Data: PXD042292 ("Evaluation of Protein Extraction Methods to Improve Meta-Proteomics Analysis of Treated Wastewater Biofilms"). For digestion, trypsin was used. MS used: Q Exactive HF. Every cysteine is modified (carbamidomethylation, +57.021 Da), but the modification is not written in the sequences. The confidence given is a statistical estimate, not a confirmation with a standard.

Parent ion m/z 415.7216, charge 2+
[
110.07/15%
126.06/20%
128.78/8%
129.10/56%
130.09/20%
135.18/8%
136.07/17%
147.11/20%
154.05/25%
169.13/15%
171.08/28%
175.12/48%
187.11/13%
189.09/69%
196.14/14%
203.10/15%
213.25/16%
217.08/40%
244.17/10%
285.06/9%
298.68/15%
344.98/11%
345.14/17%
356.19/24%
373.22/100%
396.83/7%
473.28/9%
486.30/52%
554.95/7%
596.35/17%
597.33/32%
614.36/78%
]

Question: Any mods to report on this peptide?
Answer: No, nothing to report.

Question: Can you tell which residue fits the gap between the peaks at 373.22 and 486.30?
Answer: A gap of 113.08 fits leucine or isoleucine (L/I), residue mass 113.08.

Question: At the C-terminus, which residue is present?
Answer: Arginine (R)

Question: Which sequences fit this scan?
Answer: SEQLPTR
ID confidence: 0.95
Runners-up: none close

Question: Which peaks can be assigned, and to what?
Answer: {"373.22": "y3", "614.36": "y5", "189.09": "a2", "486.30": "y4", "175.12": "y1", "217.08": "b2", "597.33": "y5-NH3", "356.19": "y3-NH3", "345.14": "b3", "596.35": "y5-H2O", "298.68": "y5-H2O++"}

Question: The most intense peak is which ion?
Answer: Ion: y3. m/z: 373.22. Corresponds to the last 3 residues (PTR), charge 1+.

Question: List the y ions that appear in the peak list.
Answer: y1, y3, y4 and y5.